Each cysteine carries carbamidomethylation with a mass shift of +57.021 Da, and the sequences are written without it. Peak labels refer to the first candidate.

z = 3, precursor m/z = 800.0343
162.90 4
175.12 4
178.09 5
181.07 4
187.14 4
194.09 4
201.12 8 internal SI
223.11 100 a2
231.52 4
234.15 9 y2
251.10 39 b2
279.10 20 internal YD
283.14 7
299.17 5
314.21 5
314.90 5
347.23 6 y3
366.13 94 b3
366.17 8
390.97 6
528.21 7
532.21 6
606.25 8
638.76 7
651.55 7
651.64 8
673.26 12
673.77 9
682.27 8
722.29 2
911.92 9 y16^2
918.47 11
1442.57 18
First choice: SYDIPPPSMDADHDFYSIISK [90%]
Chemical formula: C108H156N24O36S | Calculated monoisotopic mass: 2397.0835 Da | Precursor error: -1.0 ppm | Share of listed intensity explained: 63% | Backbone bonds with an ion: 5 of 20 | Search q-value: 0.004 | Measured neutral mass: 2397.081 Da | Stretches of unproven order: S1-Y2, I4-P5, P6-I18, S20-K21

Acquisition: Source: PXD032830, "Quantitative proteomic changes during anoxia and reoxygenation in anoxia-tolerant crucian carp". Recorded for this sample: organism: Carassius carassius. Proteins were proteolysed with trypsin. The instrument was Q Exactive.